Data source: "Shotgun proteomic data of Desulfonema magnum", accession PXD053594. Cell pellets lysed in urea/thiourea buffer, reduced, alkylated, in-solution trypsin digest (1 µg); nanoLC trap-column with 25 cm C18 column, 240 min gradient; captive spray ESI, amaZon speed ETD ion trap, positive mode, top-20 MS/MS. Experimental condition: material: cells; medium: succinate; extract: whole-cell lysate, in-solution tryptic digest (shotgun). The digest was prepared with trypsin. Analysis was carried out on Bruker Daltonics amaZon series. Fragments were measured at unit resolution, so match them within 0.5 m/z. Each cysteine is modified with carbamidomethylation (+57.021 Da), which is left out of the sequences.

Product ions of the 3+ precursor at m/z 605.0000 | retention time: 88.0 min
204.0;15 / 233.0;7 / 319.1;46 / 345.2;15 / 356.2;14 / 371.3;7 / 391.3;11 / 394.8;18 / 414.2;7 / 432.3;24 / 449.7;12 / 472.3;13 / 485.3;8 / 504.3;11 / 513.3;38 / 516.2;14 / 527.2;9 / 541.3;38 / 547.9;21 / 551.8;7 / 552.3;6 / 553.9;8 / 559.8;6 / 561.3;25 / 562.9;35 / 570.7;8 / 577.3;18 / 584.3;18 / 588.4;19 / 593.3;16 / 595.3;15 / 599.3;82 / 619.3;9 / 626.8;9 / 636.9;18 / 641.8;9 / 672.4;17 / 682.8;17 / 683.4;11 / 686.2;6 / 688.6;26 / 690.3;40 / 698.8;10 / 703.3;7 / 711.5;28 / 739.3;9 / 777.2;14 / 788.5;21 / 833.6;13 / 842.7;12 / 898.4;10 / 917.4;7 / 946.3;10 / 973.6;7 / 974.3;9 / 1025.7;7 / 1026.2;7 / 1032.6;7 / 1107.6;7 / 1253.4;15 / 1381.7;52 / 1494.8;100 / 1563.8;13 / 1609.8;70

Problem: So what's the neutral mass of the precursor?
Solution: It comes to 1811.978 Da, via (m/z − 1.00728) × 3.

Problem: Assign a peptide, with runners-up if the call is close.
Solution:
- KIEAVGLADQVQEIDGK (almost certain, 99%)

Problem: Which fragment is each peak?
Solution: 1494.8 -> b_14+, 599.3 -> precursor-H2O+++, 1609.8 -> b_15+, 1381.7 -> b_13+, 319.1 -> y_3+, 513.3 -> b_10++, 541.3 -> b_5+, 562.9 -> b_11++, 711.5 -> b_7+, 561.3 -> y_5+, 432.3 -> y_4+, 788.5 -> y_7+, 636.9 -> y_12++, 394.8 -> y_7++, 672.4 -> y_6-NH3+, 682.8 -> b_13-NH3++ or b_13-H2O++, 345.2 -> y_6++, 204.0 -> y_2+, 356.2 -> b_7++, 516.2 -> y_9++, 449.7 -> b_9++ or y_8-H2O++, 504.3 -> b_10-H2O++, 898.4 -> y_8-H2O+, 626.8 -> b_12++, 553.9 -> b_11-H2O++, 551.8 -> y_10++, 414.2 -> y_4-H2O+, 1107.6 -> b_11-NH3+, 371.3 -> b_3+, 1025.7 -> b_10+, 686.2 -> y_13++

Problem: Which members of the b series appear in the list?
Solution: b3, b5, b7, b10, b11, b12, b13, b14 and b15.

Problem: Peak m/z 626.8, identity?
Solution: The ion b_12++ accounts for m/z 626.8: the first 12 residues (KIEAVGLADQVQ), charge 2+.

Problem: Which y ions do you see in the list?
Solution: y2, y3, y4, y5, y6, y7, y9, y10, y12 and y13.

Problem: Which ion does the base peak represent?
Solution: m/z 1494.8 represents b_14+, namely the first 14 residues (KIEAVGLADQVQEI), charge 1+.